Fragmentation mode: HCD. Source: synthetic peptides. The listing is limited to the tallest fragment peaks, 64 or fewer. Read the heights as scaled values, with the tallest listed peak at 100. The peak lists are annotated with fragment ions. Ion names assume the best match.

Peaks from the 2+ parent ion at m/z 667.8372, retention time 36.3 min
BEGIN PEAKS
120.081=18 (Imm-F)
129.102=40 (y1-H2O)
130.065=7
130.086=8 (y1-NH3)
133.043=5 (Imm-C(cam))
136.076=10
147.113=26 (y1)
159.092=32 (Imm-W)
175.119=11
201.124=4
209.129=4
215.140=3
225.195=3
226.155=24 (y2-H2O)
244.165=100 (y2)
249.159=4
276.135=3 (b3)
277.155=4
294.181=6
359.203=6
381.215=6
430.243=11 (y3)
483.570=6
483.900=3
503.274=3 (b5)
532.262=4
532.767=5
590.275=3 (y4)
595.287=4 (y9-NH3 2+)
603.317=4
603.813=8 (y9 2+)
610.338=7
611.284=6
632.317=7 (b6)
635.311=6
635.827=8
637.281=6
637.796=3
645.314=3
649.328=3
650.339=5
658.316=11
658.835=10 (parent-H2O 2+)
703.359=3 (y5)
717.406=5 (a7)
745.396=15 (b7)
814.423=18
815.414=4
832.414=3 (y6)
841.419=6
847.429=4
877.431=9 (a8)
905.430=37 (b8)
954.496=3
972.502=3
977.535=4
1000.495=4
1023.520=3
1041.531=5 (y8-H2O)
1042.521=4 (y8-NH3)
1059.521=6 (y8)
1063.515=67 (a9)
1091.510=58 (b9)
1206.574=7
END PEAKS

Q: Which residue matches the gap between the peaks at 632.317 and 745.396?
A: Spacing 113.079 -> leucine or isoleucine (L/I), residue mass 113.084.

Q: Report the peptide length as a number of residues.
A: 11 residues in total.

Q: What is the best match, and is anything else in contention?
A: GAFARELC(+57.02)WPK (0.99)

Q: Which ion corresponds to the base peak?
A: The m/z 244.165 peak is y2, meaning the last 2 residues (PK), charge 1+.